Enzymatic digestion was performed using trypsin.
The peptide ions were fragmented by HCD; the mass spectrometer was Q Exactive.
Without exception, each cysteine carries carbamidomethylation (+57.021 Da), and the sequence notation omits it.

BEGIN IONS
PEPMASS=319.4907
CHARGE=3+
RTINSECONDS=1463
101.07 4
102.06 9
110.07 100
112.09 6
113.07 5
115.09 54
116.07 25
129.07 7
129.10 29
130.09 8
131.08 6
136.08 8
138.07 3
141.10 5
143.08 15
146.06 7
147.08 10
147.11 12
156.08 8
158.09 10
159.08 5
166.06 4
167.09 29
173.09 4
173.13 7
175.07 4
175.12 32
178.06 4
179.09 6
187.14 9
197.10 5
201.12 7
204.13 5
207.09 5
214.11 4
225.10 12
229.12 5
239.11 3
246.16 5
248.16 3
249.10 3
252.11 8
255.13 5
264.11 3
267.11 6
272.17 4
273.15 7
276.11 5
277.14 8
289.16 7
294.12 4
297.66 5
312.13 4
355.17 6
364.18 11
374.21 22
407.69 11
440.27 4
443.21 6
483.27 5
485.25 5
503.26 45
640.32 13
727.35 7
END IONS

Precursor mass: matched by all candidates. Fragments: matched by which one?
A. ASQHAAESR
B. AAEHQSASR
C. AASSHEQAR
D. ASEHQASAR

C fits best. The b and y ions that match come to 3 for A, 4 for B, 10 for C and 4 for D.

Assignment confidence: 99%
Peak labels: 101.07 = Imm-Q | 102.06 = Imm-E | 110.07 = Imm-H | 112.09 = Imm-R-NH3 | 115.09 = a2+ | 131.08 = int. AS-CO | 143.08 = b2+ | 147.08 = int. SS-CO | 158.09 = y1-NH3+ | 159.08 = int. AS | 175.07 = int. SS | 175.12 = y1+ | 197.10 = int. SH-CO | 207.09 = int. SH-H2O | 225.10 = int. SH | 239.11 = int. HE-CO | 246.16 = y2+ | 249.10 = int. HE-H2O | 267.11 = int. HE | 294.12 = int. SSH-H2O | 312.13 = int. SSH | 355.17 = y6-H2O++ | 364.18 = y6++ | 374.21 = y3+ | 407.69 = y7++ | 443.21 = y8++ | 485.25 = y4-H2O+ | 503.26 = y4+ | 640.32 = y5+ | 727.35 = y6+